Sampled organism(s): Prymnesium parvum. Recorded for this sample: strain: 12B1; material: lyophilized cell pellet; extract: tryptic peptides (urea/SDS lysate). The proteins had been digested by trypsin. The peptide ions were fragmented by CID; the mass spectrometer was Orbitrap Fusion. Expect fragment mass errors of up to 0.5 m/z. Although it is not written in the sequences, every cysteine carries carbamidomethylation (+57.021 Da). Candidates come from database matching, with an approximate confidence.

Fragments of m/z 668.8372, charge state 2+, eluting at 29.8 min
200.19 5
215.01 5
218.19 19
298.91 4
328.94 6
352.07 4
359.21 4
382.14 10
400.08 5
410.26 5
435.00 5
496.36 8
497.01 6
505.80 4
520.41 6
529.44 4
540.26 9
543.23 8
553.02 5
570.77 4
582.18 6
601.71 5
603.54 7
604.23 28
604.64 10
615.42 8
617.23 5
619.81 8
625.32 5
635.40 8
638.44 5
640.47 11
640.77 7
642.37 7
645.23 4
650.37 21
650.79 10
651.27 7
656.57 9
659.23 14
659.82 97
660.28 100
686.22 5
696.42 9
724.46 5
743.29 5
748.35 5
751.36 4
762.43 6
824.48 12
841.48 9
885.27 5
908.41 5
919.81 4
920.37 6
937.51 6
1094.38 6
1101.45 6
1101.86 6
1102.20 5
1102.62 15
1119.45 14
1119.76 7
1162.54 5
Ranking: {"QAAELKAEYDAK": "firm"}
Elemental formula: C58H93N15O21; Precursor mass error: -5.4 ppm; Explained intensity: 30%; Backbone bonds with an ion: 6 of 11; Source protein: HMG box domain-containing protein (AB1Y20_011302, A0AB34INW2); Neutral mass: 1335.660 Da; Order not fixed by the main ion series: Q1-E4, Y9-D10, A11-K12
Annotated peaks:
200.19 5 none
215.01 5 none
218.19 19 y2
298.91 4 none
328.94 6 none
352.07 4 none
359.21 4 none
382.14 10 b4-H2O
400.08 5 none
410.26 5 none
435.00 5 none
496.36 8 none
497.01 6 none
505.80 4 none
520.41 6 none
529.44 4 none
540.26 9 none
543.23 8 none
553.02 5 none
570.77 4 none
582.18 6 none
601.71 5 none
603.54 7 none
604.23 28 none
604.64 10 none
615.42 8 none
617.23 5 none
619.81 8 none
625.32 5 y5
635.40 8 none
638.44 5 none
640.47 11 none
640.77 7 none
642.37 7 none
645.23 4 none
650.37 21 none
650.79 10 none
651.27 7 none
656.57 9 none
659.23 14 none
659.82 97 none
660.28 100 precursor-H2O²⁺
686.22 5 none
696.42 9 y6
724.46 5 none
743.29 5 none
748.35 5 none
751.36 4 none
762.43 6 none
824.48 12 y7
841.48 9 b8
885.27 5 none
908.41 5 none
919.81 4 none
920.37 6 none
937.51 6 y8
1094.38 6 none
1101.45 6 none
1101.86 6 none
1102.20 5 none
1102.62 15 b10-NH3
1119.45 14 b10
1119.76 7 none
1162.54 5 none